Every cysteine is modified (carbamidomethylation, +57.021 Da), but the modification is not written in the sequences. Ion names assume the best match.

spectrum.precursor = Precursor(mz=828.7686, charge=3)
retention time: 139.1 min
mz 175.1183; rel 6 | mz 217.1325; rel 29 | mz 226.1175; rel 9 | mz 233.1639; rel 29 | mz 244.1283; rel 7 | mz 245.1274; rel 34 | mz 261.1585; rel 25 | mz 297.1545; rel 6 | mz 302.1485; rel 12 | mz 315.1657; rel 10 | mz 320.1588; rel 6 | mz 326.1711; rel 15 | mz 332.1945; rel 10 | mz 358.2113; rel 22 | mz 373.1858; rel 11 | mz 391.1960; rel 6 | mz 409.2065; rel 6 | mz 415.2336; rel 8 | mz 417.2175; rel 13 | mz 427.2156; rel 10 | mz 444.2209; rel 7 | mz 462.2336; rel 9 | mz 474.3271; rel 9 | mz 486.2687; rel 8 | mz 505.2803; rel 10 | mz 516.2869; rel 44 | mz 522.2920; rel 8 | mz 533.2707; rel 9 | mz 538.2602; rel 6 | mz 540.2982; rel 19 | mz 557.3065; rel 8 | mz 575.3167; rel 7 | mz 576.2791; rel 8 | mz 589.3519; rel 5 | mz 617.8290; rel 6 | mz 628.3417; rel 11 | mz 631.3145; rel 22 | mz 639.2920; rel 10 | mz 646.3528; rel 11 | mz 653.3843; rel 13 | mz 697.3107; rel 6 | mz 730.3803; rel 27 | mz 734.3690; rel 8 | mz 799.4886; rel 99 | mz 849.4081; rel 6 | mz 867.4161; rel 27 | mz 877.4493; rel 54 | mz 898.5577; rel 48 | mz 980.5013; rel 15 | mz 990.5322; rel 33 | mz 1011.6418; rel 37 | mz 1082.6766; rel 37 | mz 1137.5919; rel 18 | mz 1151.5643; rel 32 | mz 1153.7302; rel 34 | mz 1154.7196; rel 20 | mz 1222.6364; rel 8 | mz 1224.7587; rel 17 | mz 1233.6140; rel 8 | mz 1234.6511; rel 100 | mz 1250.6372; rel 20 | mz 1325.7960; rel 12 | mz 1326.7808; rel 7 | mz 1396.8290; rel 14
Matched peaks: 175.1183 y1, 417.2175 y4, 516.2869 y5, 631.3145 y6, 730.3803 y7, 877.4493 y8, 990.5322 y9, 1137.5919 y10, 1234.6511 y11, 617.8290 y11++, 538.2602 b5, 320.1588 b6++, 867.4161 b8, 980.5013 b9, 1151.5643 b11, 1250.6372 b12, 849.4081 b8-H2O, 1233.6140 b12-NH3, 1222.6364 a12, 358.2113 internal PFL, 505.2803 internal PFLF
Shortlist:
1) GITEHTIDINGVPFLFVDVGGQR (confidence 0.99)
Theoretical neutral mass: 2483.2809 Da | Precursor mass error: +1.2 ppm | Matched intensity: 41% | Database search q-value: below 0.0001 | Species: Mytilus edulis | Precursor neutral mass: 2483.284 Da
Probable second peptide in the scan: IFATAAALVPLDTLIK/2 at m/z 829.00, with 261.1585 b2, 332.1945 b3, 474.3271 y4, 575.3167 b6, 589.3519 y5, 646.3528 b7, 799.4886 y7, 898.5577 y8, 1011.6418 y9, 1082.6766 y10, 1224.7587 y12, 1325.7960 y13, 1396.8290 y14

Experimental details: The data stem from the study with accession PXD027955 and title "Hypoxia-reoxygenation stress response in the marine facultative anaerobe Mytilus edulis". Sample source (organism): Mytilus edulis. The sample: material: digestive gland mitochondria; extract: phosphoprotein enrichment; treatment: hypoxia-reoxygenation (10 min anoxia, 15 min reoxygenation). The enzyme used for digestion was trypsin. The instrument in this experiment was Q Exactive.